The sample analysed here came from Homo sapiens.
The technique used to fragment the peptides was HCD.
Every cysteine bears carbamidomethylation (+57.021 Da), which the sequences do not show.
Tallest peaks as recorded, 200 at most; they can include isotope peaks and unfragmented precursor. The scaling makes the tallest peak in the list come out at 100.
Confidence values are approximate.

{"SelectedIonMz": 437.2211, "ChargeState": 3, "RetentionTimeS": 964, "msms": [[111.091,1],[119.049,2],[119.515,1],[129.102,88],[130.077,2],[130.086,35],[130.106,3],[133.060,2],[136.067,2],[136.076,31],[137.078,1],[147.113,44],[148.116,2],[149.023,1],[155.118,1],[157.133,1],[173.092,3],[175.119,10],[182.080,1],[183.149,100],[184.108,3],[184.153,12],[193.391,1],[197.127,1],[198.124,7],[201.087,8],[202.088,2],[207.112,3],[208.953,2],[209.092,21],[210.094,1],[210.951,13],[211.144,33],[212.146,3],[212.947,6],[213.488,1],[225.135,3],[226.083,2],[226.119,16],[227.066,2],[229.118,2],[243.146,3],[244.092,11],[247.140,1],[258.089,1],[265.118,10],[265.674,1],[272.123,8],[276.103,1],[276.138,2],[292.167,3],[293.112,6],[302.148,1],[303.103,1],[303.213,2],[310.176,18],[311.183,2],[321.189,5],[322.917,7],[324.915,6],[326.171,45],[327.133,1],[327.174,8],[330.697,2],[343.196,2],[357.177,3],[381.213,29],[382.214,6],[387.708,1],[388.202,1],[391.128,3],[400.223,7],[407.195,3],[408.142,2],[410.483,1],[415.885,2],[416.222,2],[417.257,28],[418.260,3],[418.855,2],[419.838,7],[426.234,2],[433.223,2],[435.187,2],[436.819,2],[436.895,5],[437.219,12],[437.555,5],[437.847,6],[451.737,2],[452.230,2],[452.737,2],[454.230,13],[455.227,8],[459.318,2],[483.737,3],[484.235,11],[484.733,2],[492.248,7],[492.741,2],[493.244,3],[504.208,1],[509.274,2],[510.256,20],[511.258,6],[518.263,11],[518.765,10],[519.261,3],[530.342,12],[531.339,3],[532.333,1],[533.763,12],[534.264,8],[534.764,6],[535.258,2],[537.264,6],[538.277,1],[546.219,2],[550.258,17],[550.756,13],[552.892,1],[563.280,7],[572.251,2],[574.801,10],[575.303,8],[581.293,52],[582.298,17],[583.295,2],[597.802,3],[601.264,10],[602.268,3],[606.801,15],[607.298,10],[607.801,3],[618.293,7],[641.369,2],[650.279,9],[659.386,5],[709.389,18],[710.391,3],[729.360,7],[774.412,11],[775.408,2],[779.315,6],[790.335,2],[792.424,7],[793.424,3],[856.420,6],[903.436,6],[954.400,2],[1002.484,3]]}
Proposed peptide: PLDQM(ox)KAEAYK
Probability correct: 99%
PTMs: oxidation on M5 | Molecular formula: C57H92N14O19S | Monoisotopic mass: 1308.6384 Da | Precursor mass error: +2.4 ppm | Share of listed intensity explained: 70% | Bond coverage: 10 of 10 | From protein: Reticulon-1 (RTN1, Q16799) | Taxon: Homo sapiens | Order not shown by the fragments: none
Marked peaks:
mz,ion
129.102,y1-18
130.086,y1-17
130.106,y1-18 M+1
136.076,imm(Y)
137.078,imm(Y) M+1
147.113,y1
148.116,y1 M+1
173.092,internal AE-28
183.149,a2
184.153,a2 M+1
201.087,internal AE
202.088,internal AE M+1
211.144,b2
212.146,b2 M+1
229.118,internal LD
244.092,internal DQ
272.123,internal AEA
276.103,internal QM(ox)
276.138,internal M(ox)K
292.167,y2-18
310.176,y2
311.183,y2 M+1
326.171,b3
327.174,b3 M+1
357.177,internal LDQ
381.213,y3
382.214,y3 M+1
391.128,internal DQM(ox)
415.885,precursor-64^3
416.222,precursor-64^3 M+1
426.234,a4
435.187,internal AEAY
437.219,precursor^3
437.555,precursor^3 M+1
454.230,b4
483.737,y8-18^2
484.235,y8-17^2
484.733,y8-17^2 M+1
492.248,y4-18
492.741,y8^2
504.208,internal LDQM(ox)
510.256,y4
511.258,y4 M+1
518.263,y9-64^2
518.765,y9-64^2 M+1
537.264,b5-64
550.258,y9^2
550.756,y9^2 M+1
563.280,y5-18
574.801,y10-64^2
575.303,y10-64^2 M+1
581.293,y5
582.298,y5 M+1
601.264,b5
602.268,b5 M+1
606.801,y10^2
607.298,y10^2 M+1
607.801,y10^2 M+2
709.389,y6
710.391,y6 M+1
729.360,b6
792.424,y7-64
793.424,y7-64 M+1
856.420,y7